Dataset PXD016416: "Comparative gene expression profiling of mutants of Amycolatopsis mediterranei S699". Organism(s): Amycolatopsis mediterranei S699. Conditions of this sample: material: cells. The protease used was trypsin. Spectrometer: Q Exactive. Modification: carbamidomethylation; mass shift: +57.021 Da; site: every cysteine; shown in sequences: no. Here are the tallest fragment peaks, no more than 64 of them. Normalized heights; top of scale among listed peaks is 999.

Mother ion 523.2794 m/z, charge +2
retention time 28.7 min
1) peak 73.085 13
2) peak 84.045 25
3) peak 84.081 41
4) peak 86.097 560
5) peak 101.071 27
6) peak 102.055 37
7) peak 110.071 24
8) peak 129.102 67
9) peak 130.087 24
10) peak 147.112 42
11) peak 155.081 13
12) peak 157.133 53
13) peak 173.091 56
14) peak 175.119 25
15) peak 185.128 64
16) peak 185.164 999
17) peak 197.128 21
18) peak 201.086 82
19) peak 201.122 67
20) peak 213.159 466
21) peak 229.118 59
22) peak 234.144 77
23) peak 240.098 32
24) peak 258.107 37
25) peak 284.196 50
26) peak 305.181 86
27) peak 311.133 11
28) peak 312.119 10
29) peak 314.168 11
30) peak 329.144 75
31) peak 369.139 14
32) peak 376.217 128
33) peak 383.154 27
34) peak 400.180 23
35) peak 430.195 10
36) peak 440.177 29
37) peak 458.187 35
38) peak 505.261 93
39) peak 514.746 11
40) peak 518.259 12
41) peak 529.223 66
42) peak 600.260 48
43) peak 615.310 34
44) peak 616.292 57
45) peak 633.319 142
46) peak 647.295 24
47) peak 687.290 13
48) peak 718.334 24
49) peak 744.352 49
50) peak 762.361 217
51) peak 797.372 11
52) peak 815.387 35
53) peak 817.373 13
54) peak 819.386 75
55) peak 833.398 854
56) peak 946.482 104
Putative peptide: VLAEQEAASK (secure)
Modifications: none
Calculated monoisotopic mass: 1044.5451 Da
Cleavages seen: 9 of 9
Explained peaks: 147.112 y1, 234.144 y2, 305.181 y3, 376.217 y4, 505.261 y5, 633.319 y6, 762.361 y7, 833.398 y8, 946.482 y9, 213.159 b2, 284.196 b3, 129.102 y1-H2O, 130.087 y1-NH3, 615.310 y6-H2O, 616.292 y6-NH3, 744.352 y7-H2O, 815.387 y8-H2O, 185.164 a2, 157.133 int(LA-CO), 173.091 int(AE-CO), 185.128 int(LA), 201.086 int(AE), 240.098 int(EQ-H2O), 258.107 int(EQ), 311.133 int(AEQ-H2O), 314.168 int(LAE), 329.144 int(AEQ), 400.180 int(QEAA), 458.187 int(AEQE), 84.045 E-H2O immonium, 84.081 K-NH3 immonium, 86.097 L/I immonium, 101.071 Q immonium, 102.055 E immonium